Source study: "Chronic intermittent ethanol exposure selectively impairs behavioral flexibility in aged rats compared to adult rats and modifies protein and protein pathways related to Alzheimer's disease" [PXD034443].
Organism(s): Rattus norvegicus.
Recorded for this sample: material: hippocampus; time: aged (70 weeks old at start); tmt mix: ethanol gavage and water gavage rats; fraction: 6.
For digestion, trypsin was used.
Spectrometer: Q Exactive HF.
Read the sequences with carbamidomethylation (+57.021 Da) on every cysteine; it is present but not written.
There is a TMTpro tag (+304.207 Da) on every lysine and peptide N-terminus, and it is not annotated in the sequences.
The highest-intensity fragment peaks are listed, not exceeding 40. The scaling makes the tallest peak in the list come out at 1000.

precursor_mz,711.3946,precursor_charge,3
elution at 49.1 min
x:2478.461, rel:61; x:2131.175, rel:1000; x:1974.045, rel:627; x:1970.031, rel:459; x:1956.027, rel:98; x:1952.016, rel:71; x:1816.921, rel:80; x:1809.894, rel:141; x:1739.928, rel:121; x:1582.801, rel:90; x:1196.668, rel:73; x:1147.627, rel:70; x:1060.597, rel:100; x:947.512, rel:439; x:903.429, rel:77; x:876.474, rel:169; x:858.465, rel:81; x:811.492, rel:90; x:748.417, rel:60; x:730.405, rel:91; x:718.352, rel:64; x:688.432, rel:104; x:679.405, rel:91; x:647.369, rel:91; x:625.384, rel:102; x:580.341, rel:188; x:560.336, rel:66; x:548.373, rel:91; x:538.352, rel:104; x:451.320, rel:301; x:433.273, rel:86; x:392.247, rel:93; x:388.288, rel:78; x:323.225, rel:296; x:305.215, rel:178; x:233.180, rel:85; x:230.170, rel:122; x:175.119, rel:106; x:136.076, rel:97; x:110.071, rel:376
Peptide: PSASTQALSSSVSSSK
Assignment confidence: 0.99
Also possible: none
Mods: only the fixed ones | Formula: C77[13C]14H156N20[15N]4O33 | Calculated monoisotopic mass: 2131.1618 Da | Share of listed intensity explained: 29% | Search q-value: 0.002 | From protein: DNA damage-binding protein 1 (Ddb1, Q9ESW0) | Protein's organism: Rattus norvegicus
Identified fragments:
ion	m/z
y1	451.320
y2	538.352
y3	625.384
y5	811.492
b3	560.336
b4	647.369
b5	748.417
b6	876.474
b7	947.512
b8	1060.597
b9	1147.627
b5-18	730.405
b6-18	858.465
tag ion	305.215